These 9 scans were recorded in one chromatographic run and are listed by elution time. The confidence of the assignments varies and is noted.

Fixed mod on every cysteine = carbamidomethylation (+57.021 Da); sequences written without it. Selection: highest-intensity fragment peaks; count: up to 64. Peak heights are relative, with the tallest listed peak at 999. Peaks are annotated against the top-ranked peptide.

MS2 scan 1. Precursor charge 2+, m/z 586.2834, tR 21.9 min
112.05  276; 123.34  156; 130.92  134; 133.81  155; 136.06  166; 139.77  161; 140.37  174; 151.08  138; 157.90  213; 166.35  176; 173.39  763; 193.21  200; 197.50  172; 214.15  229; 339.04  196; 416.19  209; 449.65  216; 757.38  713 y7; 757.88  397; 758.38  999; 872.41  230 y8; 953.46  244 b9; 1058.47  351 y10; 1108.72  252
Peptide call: LGEDPERGVEA
Confidence in the match: 90%
Monoisotopic mass: 1170.5517 Da | Precursor error: +0.5 ppm | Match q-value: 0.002 | From protein: L-glyceraldehyde 3-phosphate reductase (gpr4, A0A0D8FRD9) | Protein's organism: Ferrimicrobium acidiphilum

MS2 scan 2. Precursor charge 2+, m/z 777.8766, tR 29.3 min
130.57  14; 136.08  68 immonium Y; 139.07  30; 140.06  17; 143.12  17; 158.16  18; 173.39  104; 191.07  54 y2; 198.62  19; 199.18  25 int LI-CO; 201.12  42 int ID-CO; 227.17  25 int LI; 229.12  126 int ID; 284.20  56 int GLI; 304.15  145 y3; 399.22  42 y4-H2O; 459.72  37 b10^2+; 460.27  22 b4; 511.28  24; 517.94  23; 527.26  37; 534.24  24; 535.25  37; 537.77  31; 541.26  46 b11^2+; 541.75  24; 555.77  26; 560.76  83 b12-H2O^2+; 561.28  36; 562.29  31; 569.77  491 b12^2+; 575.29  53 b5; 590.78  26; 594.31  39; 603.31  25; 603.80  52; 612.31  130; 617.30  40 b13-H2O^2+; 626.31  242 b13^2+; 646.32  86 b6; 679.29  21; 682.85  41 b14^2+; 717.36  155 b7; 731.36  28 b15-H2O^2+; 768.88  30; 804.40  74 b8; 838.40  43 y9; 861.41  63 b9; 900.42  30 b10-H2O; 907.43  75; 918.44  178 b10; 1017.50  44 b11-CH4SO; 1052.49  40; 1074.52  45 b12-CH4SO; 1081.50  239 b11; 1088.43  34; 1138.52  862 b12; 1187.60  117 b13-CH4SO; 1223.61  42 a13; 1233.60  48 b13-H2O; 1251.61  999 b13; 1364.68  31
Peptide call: KAIM[Oxidation]DAASGGYGLIDG
Confidence in the match: 99%
Monoisotopic mass: 1553.7396 Da | Precursor error: -0.6 ppm | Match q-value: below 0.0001 | From protein: Heme-binding protein A (hbpA, A0A0D8FTQ9) | Protein's organism: Ferrimicrobium acidiphilum

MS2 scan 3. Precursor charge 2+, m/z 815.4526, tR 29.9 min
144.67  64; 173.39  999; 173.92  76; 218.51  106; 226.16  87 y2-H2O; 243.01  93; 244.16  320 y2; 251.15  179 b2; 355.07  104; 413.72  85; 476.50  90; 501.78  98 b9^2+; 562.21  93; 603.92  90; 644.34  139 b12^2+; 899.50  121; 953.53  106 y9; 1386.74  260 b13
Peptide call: HLLANQPDLVN[Deamidated]AVPK
Confidence in the match: 65%
Could also be: HLLAN[Deamidated]QPDLVNAVPK (confidence 5%); HLLANQ[Deamidated]PDLVNAVPK (confidence 5%)
Too few site-determining ions to place the modification firmly.

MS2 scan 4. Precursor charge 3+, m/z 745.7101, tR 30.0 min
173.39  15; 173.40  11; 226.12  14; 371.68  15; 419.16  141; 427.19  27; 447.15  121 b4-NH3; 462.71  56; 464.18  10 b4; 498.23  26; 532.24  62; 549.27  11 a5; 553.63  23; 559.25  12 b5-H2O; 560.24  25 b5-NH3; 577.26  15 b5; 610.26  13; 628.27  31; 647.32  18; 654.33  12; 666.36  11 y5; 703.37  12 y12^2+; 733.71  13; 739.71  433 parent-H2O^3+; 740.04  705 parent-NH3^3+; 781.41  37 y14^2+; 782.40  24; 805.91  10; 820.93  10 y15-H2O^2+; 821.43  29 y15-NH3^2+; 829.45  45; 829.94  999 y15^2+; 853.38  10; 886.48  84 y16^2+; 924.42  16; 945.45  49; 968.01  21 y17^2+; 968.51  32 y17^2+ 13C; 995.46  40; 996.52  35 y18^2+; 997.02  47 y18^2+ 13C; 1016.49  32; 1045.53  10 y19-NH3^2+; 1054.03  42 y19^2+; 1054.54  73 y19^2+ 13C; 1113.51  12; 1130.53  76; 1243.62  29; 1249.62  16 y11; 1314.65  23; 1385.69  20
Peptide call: QN[Deamidated]GYIPGVRPGQ[Deamidated]ATQQYLSR
Confidence in the match: 45%
Could also be: QN[Deamidated]GYIPGVRPGQATQ[Deamidated]QYLSR (confidence 40%)
Too few site-determining ions to place the modification firmly.
From protein: Protein translocase subunit SecY (secY, A0A0D8FYR4) | Protein's organism: Ferrimicrobium acidiphilum

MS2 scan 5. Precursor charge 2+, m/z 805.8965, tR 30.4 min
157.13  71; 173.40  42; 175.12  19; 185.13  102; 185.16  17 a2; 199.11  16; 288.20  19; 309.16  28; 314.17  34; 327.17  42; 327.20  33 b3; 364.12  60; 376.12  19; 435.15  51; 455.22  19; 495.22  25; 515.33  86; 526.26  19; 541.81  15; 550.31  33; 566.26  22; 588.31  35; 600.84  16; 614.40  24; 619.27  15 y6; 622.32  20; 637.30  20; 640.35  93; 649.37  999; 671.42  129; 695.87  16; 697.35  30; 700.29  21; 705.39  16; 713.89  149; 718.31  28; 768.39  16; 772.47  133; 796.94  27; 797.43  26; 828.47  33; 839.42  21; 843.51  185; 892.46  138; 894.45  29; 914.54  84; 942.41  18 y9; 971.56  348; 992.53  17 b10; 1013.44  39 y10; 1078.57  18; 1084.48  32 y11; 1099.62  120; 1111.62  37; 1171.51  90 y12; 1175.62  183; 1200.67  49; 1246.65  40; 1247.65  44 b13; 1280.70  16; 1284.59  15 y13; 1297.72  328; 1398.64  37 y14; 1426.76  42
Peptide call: LVNLSAAEGHPASVMD
Confidence in the match: 90%
Monoisotopic mass: 1609.7770 Da | Precursor error: +0.9 ppm | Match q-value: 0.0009 | From protein: Adenosylhomocysteinase (ahcY, A0A0D8FXT6) | Protein's organism: Ferrimicrobium acidiphilum

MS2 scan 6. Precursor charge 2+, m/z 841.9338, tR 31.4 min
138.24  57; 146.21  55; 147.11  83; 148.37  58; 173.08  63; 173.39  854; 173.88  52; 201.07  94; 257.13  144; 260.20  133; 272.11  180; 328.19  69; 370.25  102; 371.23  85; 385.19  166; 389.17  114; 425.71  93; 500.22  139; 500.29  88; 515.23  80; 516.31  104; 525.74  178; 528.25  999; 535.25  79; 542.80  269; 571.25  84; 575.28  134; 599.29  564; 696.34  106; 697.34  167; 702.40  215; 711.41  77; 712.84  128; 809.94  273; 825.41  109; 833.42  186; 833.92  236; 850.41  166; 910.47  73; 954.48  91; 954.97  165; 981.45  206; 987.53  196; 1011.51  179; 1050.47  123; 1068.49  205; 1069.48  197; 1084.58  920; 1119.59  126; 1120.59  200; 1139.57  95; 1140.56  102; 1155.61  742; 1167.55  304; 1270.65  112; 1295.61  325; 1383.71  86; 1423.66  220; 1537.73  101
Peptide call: no reliable match

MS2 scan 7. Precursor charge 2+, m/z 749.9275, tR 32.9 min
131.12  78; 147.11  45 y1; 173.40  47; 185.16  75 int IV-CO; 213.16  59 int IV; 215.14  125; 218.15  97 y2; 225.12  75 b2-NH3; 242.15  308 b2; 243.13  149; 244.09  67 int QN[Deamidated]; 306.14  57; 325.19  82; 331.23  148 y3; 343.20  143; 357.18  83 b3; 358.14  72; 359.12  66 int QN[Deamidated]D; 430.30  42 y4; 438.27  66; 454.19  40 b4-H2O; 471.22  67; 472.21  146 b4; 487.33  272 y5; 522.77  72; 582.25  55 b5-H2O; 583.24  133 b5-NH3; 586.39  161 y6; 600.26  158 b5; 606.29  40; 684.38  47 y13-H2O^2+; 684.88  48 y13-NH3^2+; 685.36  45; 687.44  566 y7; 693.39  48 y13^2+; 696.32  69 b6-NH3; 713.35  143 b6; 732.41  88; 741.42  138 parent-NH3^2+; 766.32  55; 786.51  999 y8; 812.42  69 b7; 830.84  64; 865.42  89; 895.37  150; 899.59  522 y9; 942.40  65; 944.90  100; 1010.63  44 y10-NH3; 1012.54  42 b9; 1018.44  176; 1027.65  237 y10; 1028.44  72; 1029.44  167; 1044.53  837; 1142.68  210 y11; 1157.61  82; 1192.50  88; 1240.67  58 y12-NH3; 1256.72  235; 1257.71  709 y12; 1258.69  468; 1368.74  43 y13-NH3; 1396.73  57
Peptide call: LQN[Deamidated]DQIVTVGVLAK
Confidence in the match: 95%
Monoisotopic mass: 1497.8403 Da | Precursor error: +0.1 ppm | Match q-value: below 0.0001 | From protein: Uncharacterized protein (FEAC_00890, A0A0D8FYY8) | Protein's organism: Ferrimicrobium acidiphilum

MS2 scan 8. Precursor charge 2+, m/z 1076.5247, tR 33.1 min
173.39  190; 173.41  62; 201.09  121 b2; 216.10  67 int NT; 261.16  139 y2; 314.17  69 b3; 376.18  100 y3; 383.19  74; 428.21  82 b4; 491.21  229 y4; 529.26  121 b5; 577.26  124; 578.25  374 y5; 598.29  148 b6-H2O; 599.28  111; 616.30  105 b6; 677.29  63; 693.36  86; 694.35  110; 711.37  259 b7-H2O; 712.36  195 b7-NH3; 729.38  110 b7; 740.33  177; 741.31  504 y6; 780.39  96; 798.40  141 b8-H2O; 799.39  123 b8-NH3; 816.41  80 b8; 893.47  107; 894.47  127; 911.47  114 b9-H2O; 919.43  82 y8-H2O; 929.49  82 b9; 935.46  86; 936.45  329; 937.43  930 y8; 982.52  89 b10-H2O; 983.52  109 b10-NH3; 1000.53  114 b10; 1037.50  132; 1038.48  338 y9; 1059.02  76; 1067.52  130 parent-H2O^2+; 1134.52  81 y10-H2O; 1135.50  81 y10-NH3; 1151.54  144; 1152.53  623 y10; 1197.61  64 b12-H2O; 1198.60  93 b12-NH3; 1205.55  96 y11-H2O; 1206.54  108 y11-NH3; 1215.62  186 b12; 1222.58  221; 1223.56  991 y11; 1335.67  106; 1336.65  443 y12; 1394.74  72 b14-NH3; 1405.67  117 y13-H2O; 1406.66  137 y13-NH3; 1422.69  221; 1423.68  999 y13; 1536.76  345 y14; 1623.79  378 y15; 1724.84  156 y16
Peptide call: AELNTSLSLANTPVYSN[Deamidated]N[Deamidated]NK
Confidence in the match: 95%
Monoisotopic mass: 2151.0332 Da | Precursor error: +0.8 ppm | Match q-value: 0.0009 | From protein: Periplasmic oligopeptide-binding protein (oppA, A0A0D8FXN5) | Protein's organism: Ferrimicrobium acidiphilum

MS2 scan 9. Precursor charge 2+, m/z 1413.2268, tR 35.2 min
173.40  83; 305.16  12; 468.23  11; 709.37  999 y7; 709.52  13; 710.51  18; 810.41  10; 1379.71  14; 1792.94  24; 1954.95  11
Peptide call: GETGEVIDRVGFALAQ[Deamidated]TAVSLLGGSYGR at M+1
Confidence in the match: 30%
Could also be: GETGEVIDRVGFALAQTAVSLLGGSYGR at M+2 (confidence 10%)
A deamidated peptide is hard to tell from a heavier isotope of the unmodified one.

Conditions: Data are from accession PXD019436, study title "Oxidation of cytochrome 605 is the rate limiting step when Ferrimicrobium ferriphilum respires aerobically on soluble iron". The origin of the sample is Ferrimicrobium acidiphilum DSM 19497. Experimental condition: run type: fraction series; strain: DSM 19497; material: cells; fraction: basic reverse phase fraction 09. Proteolysis: trypsin. Acquisition: HCD on Orbitrap Fusion.